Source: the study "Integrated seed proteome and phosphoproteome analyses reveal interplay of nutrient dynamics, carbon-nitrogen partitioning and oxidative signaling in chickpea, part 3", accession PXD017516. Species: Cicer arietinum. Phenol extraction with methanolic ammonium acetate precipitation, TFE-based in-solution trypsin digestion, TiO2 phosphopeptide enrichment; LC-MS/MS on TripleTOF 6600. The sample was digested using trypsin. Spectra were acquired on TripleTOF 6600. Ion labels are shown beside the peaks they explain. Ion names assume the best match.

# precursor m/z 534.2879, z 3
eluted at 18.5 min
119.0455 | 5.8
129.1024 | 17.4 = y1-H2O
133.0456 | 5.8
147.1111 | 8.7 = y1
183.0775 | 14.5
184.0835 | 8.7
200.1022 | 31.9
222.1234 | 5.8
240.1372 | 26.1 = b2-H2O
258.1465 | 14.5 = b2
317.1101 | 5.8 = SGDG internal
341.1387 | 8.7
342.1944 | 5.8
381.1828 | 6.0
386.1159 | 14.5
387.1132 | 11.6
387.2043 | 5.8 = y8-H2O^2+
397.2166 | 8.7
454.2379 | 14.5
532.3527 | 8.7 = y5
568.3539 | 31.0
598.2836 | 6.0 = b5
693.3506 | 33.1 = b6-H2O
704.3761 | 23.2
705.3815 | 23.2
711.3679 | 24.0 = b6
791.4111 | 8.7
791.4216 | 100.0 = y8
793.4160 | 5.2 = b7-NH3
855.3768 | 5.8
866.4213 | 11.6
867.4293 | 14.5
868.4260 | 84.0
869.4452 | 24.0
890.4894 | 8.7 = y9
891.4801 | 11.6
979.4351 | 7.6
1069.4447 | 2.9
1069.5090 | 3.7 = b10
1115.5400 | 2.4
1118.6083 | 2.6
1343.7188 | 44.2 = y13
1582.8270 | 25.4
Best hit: EKPENLVSGDGSLKK
Estimated probability: 90%
Elemental formula: C68H117N19O25; Monoisotopic mass: 1599.8468 Da; Precursor mass error: -3.1 ppm; Matched intensity: 43%; Backbone bonds with an ion: 6 of 14; Measured neutral mass: 1599.842 Da; Stretches of unproven order: E1-K2, P3-N5, S8-D10, G11-K14